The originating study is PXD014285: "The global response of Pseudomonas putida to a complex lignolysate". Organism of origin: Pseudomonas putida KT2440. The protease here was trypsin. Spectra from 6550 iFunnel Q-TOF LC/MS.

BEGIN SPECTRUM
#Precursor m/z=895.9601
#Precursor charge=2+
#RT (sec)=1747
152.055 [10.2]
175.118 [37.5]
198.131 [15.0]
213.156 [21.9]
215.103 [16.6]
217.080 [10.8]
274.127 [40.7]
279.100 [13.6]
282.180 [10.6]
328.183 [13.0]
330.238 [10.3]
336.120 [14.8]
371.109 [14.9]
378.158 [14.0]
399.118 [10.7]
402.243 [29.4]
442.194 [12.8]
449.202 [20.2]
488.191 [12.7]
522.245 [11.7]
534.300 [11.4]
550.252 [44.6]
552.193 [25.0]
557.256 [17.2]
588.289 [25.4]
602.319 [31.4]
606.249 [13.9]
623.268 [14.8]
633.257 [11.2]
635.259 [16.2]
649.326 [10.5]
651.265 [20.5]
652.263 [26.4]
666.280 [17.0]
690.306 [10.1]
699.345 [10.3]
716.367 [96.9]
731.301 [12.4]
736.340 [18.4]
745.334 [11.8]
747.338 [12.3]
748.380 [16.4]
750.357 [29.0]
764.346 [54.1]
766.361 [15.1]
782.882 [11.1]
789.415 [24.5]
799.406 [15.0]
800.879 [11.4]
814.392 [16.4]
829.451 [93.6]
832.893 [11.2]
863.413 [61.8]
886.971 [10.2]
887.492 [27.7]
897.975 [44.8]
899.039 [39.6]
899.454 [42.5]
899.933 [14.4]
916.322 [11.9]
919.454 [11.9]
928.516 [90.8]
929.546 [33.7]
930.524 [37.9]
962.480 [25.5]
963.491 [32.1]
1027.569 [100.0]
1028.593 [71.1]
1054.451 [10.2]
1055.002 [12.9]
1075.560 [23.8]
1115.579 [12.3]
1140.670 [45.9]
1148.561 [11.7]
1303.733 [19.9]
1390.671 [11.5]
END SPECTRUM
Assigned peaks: 175.12 [y(1)] | 402.24 [y(3)] | 602.32 [y(5)] | 716.37 [y(6)] | 829.45 [y(7)] | 928.52 [y(8)] | 1027.57 [y(9)] | 1140.67 [y(10)] | 1303.73 [y(11)] | 215.10 [b(2)] | 488.19 [b(5)] | 651.27 [b(6)] | 764.35 [b(7)] | 863.41 [b(8)] | 962.48 [b(9)] | 1075.56 [b(10)] | 699.35 [y(6)-NH3] | 633.26 [b(6)-H2O] | 623.27 [a(6)] | 886.97 [precursor-H2O(2+)] | 217.08 [int DT] | 336.12 [int GDY] | 449.20 [int GDYI]
Potential peptides:
  VDTGDYIVVINAEQVR (99%)
Error: -8.6 ppm
Bonds covered: 10 of 15
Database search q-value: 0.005
Residues whose order the peaks leave open: V1-D2, T3-D5, A12-E13, Q14-V15